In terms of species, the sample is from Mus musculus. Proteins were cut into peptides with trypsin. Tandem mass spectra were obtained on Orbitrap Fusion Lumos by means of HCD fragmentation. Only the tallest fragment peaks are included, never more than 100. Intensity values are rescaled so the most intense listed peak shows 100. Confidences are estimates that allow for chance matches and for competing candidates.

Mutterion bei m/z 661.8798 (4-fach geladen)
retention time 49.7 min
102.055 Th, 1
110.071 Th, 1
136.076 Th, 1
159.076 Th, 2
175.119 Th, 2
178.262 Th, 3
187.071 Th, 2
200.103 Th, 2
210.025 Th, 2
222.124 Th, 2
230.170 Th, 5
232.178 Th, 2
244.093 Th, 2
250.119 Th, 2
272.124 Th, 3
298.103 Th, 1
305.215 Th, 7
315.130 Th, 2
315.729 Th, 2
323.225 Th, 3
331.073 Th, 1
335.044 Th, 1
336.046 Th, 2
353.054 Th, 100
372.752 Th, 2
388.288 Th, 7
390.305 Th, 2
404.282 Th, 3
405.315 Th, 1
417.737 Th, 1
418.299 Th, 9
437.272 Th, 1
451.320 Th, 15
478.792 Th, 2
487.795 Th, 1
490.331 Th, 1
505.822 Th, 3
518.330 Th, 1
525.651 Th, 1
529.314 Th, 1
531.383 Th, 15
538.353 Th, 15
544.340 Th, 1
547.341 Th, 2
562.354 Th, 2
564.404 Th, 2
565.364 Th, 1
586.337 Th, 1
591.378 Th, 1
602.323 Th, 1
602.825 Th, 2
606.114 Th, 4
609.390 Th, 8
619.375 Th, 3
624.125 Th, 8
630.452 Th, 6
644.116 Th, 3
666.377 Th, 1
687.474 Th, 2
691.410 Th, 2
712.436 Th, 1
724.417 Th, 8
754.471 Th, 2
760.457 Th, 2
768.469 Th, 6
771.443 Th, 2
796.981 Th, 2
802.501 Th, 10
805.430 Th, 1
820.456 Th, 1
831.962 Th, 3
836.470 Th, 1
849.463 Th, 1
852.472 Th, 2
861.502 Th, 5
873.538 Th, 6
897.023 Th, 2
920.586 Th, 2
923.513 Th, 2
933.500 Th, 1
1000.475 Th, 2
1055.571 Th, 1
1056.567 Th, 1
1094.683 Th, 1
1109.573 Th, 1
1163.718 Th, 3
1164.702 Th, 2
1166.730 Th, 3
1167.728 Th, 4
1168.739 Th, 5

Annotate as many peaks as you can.
y(1) (451.320), y(2) (538.353), b(2) (531.383), b(5) (802.501), b(1) (418.299), y(3) (609.390), y(4) (724.417), cleaved tag (305.215), b(9)^2+ (768.469), b(3) (630.452), b(6) (873.538), b(11)^2+ (861.502), EK[TMTpro]G internal (619.375), VGD internal (272.124), b(4) (687.474), b(12)^2+ (897.023), GDA internal (244.093), y(5) (852.472), a(1) (390.305), AQD internal (315.130), y(6) (923.513), y(9)^2+ (771.443), b(10)^2+ (796.981), imm. E (102.055), y(5)-H2O^2+ (417.737), y(3)-H2O (591.378), y(8) (1109.573)

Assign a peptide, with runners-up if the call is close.
[TMTpro]-IIVGDATEK[TMTpro]GEAQDASK[TMTpro] (0.99)

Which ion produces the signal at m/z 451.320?
The peak at m/z 451.320 belongs to y(1), i.e. the last residue (K), charge 1+.

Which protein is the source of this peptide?
Splicing factor 45 (Rbm17, Q8JZX4), residues 277 to 293.

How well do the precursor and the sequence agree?
Computed m/z 661.8798, giving 0.0 ppm error.

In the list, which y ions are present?
y1, y2, y3, y4, y5, y6, y8 and y9.